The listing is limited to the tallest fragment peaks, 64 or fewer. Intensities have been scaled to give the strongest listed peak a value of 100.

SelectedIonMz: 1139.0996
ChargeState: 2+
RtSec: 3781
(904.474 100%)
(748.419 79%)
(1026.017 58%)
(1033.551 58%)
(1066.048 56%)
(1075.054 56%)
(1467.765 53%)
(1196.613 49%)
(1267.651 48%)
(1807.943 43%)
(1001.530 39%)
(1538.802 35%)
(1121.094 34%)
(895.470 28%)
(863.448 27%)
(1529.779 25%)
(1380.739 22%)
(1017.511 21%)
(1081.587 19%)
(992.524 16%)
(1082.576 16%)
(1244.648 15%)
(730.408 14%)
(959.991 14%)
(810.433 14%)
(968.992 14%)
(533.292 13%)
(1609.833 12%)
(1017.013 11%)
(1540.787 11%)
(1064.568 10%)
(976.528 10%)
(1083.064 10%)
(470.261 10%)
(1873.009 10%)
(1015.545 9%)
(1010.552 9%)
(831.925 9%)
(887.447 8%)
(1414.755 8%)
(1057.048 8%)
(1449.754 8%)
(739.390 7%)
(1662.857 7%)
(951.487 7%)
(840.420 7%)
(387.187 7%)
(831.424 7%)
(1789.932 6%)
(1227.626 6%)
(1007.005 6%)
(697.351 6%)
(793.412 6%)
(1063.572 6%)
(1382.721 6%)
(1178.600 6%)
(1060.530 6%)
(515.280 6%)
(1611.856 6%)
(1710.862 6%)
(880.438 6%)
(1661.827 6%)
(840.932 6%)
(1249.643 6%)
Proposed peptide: IINEPTAASLAYGLDSKKEEK, probability 99%
Mods: none
Chemical formula: C100H165N25O35
Mass error: -2.3 ppm
Share of listed intensity explained: 81%
Cleavages seen: 17 of 20
Neutral mass: 2276.185 Da
Stretches of unproven order: P5-T6, S16-K17
Fragment matches: y3-H2O 387.187; b4 470.261; y4-H2O 515.280; y4 533.292; y6-H2O 730.408; y6 748.419; b8-NH3 793.412; b8 810.433; y7 863.448; b9-NH3 880.438; y17-H2O 2+ 895.470; y17 2+ 904.474; y18-H2O 2+ 959.991; y18 2+ 968.992; y8 976.528; b19 2+ 1001.530; b10 1010.552; y9-H2O 1015.545; y19-H2O 2+ 1017.013; y19-NH3 2+ 1017.511; y19 2+ 1026.017; y9 1033.551; b20-H2O 2+ 1057.048; b11-H2O 1063.572; b11-NH3 1064.568; b20 2+ 1066.048; b11 1081.587; y10-H2O 1178.600; y10 1196.613; b12-NH3 1227.626; b12 1244.648; y11-H2O 1249.643; y11 1267.651; y12 1380.739; b14 1414.755; y13-H2O 1449.754; y13 1467.765; b15 1529.779; y14 1538.802; y15 1609.833; y17-H2O 1789.932; y17 1807.943; b18 1873.009

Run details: The sample: organism: acid mine drainage microbial community; material: biofilm; time: time point 0; setting: laboratory bioreactor, 40 °C, aerobic. Protease: trypsin. These are CID spectra acquired on LTQ Orbitrap Velos.